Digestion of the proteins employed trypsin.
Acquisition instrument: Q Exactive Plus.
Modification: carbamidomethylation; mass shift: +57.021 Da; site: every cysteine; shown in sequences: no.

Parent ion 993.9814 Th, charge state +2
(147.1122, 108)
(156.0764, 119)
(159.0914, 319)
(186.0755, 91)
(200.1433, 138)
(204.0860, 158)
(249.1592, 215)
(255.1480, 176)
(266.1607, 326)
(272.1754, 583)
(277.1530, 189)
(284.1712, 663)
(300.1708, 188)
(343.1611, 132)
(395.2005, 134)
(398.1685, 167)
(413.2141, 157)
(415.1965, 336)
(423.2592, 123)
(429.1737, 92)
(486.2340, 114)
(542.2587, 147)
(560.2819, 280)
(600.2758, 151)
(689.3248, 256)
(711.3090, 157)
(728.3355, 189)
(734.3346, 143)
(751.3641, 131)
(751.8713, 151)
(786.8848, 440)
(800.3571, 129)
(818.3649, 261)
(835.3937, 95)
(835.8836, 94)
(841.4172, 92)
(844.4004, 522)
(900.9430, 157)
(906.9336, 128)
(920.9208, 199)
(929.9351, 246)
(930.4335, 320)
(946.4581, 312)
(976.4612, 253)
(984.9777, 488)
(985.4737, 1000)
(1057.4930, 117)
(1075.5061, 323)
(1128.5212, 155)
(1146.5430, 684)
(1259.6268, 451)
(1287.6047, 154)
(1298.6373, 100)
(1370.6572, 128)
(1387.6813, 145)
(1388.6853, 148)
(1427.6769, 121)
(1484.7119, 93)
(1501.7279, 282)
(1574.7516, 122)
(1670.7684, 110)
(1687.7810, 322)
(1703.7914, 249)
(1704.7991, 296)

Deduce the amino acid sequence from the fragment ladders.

The precursor has m/z 993.9814 and charge 2+, which gives a neutral mass of 1985.948 Da.

y ions, from the C-terminus, starting at water plus a proton (19.018):
y1 147.1122: +128.0944 = K
y2 284.1712: +137.0590 = H
y3 413.2141: +129.0429 = E
y4 560.2819: +147.0678 = F
y5 689.3248: +129.0429 = E
y6 818.3649: +129.0401 = E
y7 946.4581: +128.0932 = K
y8 1075.5061: +129.0480 = E
y9 1146.5430: +71.0369 = A
y10 1259.6268: +113.0838 = L/I
y11 1387.6813: +128.0545 = Q
y12 1501.7279: +114.0466 = N
y14 1687.7810: +186.0531 = tentatively A + D, or E + G, order unknown
What is left from the last y ion to MH+: 299.17 = tentatively L/I + W, order unknown

b series, reading in from the N-terminus, initial value a proton (1.007):
b2 300.1708: +299.1635 = tentatively L/I + W, order unknown
b3 415.1965: +115.0257 = D
b4 486.2340: +71.0375 = A
b5 600.2758: +114.0418 = N
b6 728.3355: +128.0597 = Q
b7 841.4172: +113.0817 = L/I
b? 1298.6373: +457.2201 = a stretch of undetermined residues
b? 1427.6769: +129.0396 = E
b? 1574.7516: +147.0747 = F
b? 1703.7914: +129.0398 = E
MH+ less water exceeds the last b ion by 265.15, corresponding to tentatively H + K, order unknown

Result: <gap 299.1635>DANQLAEKEEFEHK, incomplete where a mass is shown. Any L could be I.

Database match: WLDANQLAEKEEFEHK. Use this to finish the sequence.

WL accounts for the 299.1635 gap (calc. 299.163).
Peptide mass: 1985.948 Da (calculated).

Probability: 99%
Fragment assignments: {"147.1122": "y1", "284.1712": "y2", "413.2141": "y3", "560.2819": "y4", "689.3248": "y5", "818.3649": "y6", "946.4581": "y7", "1075.5061": "y8", "1146.5430": "y9", "1259.6268": "y10", "1387.6813": "y11", "1501.7279": "y12", "751.3641": "y12(2+)", "786.8848": "y13(2+)", "1687.7810": "y14", "844.4004": "y14(2+)", "900.9430": "y15(2+)", "300.1708": "b2", "415.1965": "b3", "486.2340": "b4", "600.2758": "b5", "728.3355": "b6", "841.4172": "b7", "1298.6373": "b11", "1427.6769": "b12", "1574.7516": "b13", "1703.7914": "b14", "920.9208": "b15(2+)", "266.1607": "y2-18", "395.2005": "y3-18", "800.3571": "y6-18", "1057.4930": "y8-18", "1128.5212": "y9-18", "1370.6572": "y11-17", "1484.7119": "y12-17", "1670.7684": "y14-17", "835.3937": "y14-18(2+)", "835.8836": "y14-17(2+)", "711.3090": "b6-17", "272.1754": "a2", "984.9777": "precursor-18(2+)", "985.4737": "precursor-17(2+)", "429.1737": "DANQ internal", "159.0914": "immonium W", "751.8713": "y12(2+) isotope", "1388.6853": "y11 isotope", "1704.7991": "b14 isotope"}